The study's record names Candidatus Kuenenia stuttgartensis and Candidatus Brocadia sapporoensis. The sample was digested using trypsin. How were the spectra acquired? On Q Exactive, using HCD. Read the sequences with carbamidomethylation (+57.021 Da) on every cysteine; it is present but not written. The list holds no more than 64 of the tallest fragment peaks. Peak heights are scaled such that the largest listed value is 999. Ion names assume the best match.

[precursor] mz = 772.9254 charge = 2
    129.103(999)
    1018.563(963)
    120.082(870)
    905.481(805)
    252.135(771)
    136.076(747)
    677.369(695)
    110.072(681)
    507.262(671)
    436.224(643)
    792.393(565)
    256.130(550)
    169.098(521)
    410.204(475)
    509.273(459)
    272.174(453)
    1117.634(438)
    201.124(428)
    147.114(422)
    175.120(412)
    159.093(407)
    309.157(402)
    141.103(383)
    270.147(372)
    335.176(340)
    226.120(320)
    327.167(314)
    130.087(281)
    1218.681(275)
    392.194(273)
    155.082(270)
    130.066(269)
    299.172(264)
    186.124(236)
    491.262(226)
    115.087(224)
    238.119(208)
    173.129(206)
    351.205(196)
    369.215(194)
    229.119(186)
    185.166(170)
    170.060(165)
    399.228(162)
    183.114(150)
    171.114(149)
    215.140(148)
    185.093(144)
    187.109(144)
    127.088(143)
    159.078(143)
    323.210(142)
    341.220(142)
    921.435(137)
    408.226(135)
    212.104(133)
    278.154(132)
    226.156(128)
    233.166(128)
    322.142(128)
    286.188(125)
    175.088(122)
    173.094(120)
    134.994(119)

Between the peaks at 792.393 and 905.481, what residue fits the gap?
For a gap of 113.088, the match is leucine or isoleucine (L/I), with residue mass 113.084.

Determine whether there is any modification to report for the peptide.
No, none.

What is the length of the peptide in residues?
Length: 16 residues.

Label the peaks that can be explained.
147.11 y1 +K, 278.15 y2 +M, 335.18 y3 +G, 436.22 y4 +T, 507.26 y5 +A, 677.37 y7 +GI, 792.39 y8 +D, 905.48 y9 +I, 1018.56 y10 +I, 1117.63 y11 +V, 1218.68 y12 +T, 159.08 b2 +TG, 256.13 b3 +P, 327.17 b4 +A, 129.10 y1-H2O, 130.09 y1-NH3, 238.12 b3-H2O, 309.16 b4-H2O, 410.20 b5-H2O, 509.27 b6-H2O, 299.17 a4, 127.09 internal GP-CO, 141.10 internal PA-CO, 155.08 internal GP, 169.10 internal PA, 171.11 internal GI, 173.09 internal AT, 173.13 internal TV-CO, 183.11 internal TV-H2O, 201.12 internal TV, 226.12 internal GPA, 229.12 internal ID, 252.14 internal PAT-H2O, 270.15 internal PAT, 369.22 internal PATV, 399.23 internal IIDG

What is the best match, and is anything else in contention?
* TGPATVIIDGIATGMK - confident

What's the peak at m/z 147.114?
The identity of the m/z 147.114 peak is y1: the last residue (K), charge 1+.

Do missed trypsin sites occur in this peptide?
There are none.

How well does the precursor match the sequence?
From the calculated m/z, 772.9213, an error of +5.3 ppm follows.

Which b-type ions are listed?
b2, b3 and b4.